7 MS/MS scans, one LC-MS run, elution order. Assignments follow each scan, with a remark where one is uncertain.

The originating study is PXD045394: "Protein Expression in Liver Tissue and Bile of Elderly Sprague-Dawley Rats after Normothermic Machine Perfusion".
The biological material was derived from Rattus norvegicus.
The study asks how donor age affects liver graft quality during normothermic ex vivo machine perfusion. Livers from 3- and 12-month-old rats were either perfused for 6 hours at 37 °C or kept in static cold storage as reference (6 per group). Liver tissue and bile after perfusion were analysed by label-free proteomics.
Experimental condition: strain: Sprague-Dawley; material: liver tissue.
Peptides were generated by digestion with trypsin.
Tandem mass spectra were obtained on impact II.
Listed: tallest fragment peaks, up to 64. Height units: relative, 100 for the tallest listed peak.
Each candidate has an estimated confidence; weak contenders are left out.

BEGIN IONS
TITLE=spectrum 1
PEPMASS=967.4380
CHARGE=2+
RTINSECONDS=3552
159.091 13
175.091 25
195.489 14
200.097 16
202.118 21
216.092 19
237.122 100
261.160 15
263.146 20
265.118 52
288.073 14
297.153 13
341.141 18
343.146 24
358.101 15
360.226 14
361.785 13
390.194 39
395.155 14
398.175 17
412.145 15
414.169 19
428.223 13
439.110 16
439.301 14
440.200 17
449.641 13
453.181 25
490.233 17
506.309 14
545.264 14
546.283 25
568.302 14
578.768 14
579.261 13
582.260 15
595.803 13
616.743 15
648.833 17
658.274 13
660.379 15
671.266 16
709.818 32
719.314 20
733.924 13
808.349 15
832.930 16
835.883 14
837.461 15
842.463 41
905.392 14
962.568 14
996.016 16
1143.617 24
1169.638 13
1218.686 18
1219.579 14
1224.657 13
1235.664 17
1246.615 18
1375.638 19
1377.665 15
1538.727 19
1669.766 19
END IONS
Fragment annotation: 1246.615 y10, 1538.727 y12 +YE, 1669.766 y13 +M, 265.118 b2 +TY, 237.122 a2
Peptide call: TYMYEFQYRPSFSSK
Certainty: strong, 90%
Formula: C90H124N20O26S
Cleavages seen: 3 of 14
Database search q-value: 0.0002

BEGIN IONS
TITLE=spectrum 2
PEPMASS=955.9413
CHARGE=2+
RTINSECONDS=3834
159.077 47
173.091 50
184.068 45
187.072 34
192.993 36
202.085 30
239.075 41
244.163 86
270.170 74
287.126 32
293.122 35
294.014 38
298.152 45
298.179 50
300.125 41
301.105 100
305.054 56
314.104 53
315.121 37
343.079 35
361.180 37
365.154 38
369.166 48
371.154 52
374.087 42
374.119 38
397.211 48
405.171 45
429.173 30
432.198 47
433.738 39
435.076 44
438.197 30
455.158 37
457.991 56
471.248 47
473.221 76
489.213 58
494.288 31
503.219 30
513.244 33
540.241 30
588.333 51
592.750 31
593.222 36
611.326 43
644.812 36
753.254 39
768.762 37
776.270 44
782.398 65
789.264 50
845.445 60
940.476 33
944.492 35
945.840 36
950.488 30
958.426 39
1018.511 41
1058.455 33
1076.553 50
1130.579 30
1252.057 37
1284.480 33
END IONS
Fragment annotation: 361.180 y3 +ADR, 845.445 y8
Peptide call: YSNEVQDMVLSNAVADR
Certainty: weak, 60%
Next best: anything else (weak, 40%)

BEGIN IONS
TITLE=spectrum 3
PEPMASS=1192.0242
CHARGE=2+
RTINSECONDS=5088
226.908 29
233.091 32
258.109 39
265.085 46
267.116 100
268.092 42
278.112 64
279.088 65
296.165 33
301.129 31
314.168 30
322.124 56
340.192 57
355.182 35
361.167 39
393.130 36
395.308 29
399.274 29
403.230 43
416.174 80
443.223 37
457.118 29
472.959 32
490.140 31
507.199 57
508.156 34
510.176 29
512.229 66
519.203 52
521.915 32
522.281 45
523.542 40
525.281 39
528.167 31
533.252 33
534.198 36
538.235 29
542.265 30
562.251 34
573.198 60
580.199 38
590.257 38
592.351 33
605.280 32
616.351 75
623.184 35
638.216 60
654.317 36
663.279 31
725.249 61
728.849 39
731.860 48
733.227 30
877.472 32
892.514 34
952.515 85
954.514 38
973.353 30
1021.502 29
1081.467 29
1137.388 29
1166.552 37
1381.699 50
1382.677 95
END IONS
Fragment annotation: 403.230 y3 +VER, 952.515 y8, 1381.699 y12, 573.198 b4, 267.116 a2
Peptide call: YMYDNWESQDVSFTTLVER
Certainty: weak, 60%
Next best: anything else (weak, 40%)

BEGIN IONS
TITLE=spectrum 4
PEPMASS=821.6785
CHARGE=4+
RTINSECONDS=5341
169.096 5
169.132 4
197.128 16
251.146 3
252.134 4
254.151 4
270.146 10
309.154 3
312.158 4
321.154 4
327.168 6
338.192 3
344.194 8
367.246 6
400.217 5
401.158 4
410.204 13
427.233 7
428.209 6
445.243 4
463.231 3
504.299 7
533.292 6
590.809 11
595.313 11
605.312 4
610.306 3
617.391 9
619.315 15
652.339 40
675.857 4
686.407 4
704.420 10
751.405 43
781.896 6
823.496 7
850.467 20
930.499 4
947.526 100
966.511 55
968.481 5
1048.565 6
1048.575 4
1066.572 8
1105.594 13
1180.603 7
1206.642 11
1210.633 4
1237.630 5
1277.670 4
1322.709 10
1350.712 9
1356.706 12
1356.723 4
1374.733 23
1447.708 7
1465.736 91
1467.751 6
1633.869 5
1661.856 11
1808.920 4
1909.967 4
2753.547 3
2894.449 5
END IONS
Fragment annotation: 595.313 y5, 652.339 y6 +G, 751.405 y7 +V, 850.467 y8 +V, 947.526 y9 +P, 1048.575 y10 +T, 1105.594 y11 +G, 1206.642 y12 +T, 1277.670 y13 +A, 1374.733 y14 +P, 367.246 b3 +RPI, 504.299 b4 +H, 617.391 b5 +L, 704.420 b6 +S, 966.511 b8 +FD, 533.292 b9^2 +V, 1180.603 b10 +D, 590.809 b10^2, 1237.630 b11 +G, 619.315 b11^2, 1350.712 b12 +L, 675.857 b12^2, 1465.736 b13 +D, 781.896 b14^2 +P, 1661.856 b15 +V, 1808.920 b16 +F, 1909.967 b17 +T, 321.154 y2-NH3, 930.499 y9-NH3, 1356.723 y14-H2O, 686.407 b6-H2O, 344.194 b6-NH3^2, 610.306 b11-H2O^2, 1322.709 a12, 1633.869 a15, 169.096 int(PA), 169.132 int(PV-CO), 197.128 int(PV), 428.209 int(PATGT), 445.243 int(PVFT)
Peptide call: RPIHLSFDVDGLDPVFTPATGTPVVGGLSYR
Certainty: very strong, 99%
Formula: C150H231N39O44
Cleavages seen: 23 of 30
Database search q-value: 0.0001
Protein match: Arginase-1 (Arg1, P07824)

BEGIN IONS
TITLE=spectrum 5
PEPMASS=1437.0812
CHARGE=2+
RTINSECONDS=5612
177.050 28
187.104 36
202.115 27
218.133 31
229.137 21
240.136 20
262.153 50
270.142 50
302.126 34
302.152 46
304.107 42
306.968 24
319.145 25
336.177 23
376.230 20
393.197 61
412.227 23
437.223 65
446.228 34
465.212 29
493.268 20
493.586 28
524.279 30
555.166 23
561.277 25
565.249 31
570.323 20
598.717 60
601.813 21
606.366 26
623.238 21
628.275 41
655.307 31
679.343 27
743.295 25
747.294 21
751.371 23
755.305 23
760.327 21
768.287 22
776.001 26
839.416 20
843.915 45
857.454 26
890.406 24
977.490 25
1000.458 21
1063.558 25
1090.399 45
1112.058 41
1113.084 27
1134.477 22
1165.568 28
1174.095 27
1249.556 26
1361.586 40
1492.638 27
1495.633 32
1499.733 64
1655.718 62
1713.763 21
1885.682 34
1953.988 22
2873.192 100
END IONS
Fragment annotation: 262.153 y2 +SR, 393.197 y3 +M, 1361.586 y11, 1492.638 y12 +M, 1655.718 y13 +Y, 302.152 b3 +FPG, 465.212 b4 +Y, 628.275 b5 +Y, 743.295 b6 +D, 1090.399 b9 +TMD, 1885.682 b16, 751.371 y6-NH3
Peptide call: FPGYYDTMDAGYMDEEGYLYVMSR
Certainty: strong, 90%
Formula: C129H177N27O42S3
Cleavages seen: 11 of 23
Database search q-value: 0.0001
Protein match: Acyl-CoA synthetase short-chain family member 3, mitochondrial (Acss3, A0A0G2K047)

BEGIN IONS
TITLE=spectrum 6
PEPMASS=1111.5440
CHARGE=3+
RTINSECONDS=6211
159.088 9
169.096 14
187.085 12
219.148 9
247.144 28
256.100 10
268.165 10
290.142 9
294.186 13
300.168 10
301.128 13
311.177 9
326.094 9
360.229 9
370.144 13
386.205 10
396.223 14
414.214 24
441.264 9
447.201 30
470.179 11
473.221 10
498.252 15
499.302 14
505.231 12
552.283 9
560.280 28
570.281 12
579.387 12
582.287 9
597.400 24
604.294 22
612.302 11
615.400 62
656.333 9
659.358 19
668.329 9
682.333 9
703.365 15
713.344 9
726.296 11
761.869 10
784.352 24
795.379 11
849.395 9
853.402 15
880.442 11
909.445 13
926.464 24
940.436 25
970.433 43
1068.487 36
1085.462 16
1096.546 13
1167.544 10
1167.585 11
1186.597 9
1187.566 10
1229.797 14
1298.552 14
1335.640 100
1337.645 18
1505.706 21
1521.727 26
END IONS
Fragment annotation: 290.142 y2 +DR, 853.402 y7, 940.436 y8 +S, 1068.487 y9 +Q, 1167.544 y10 +V, 1335.640 y12 +PA, 668.329 y12^2, 1521.727 y13 +W, 247.144 b2 +VF, 360.229 b3 +I, 604.294 b5 +ED, 703.365 b6 +V, 219.148 a2, 268.165 int(PAV), 396.223 int(PAVQ), 505.231 int(FIED)
Peptide call: VFIEDVSKEFVEEFIWPAVQSSALYEDR
Certainty: strong, 90%
Formula: C155H226N34O48
Cleavages seen: 11 of 27
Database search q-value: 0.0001
Protein match: Argininosuccinate synthase (Ass1, P09034)

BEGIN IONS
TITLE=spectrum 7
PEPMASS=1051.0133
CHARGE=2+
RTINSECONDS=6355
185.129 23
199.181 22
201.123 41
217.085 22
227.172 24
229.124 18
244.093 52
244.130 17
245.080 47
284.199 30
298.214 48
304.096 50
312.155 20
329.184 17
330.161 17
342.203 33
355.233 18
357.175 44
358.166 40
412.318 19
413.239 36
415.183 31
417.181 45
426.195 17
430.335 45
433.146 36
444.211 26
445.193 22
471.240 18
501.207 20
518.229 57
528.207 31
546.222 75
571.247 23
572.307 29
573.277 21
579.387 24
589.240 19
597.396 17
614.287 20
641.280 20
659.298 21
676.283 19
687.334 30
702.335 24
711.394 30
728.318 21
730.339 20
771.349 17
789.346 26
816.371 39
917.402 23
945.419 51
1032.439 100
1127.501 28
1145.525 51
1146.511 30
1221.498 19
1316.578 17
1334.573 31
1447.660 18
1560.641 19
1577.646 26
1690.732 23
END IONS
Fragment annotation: 1032.439 y8, 1145.525 y9 +I, 573.277 y9^2, 227.172 b2 +LL, 355.233 b3 +Q, 711.394 b7, 1127.501 y9-H2O, 199.181 a2
Peptide call: LLQGGIETGSITEM(ox)FGEFR
Certainty: strong, 90%
Formula: C92H145N23O31S
Cleavages seen: 5 of 18
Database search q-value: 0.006
Protein match: DNA repair protein RAD51 homolog (Rad51, A6HPE0)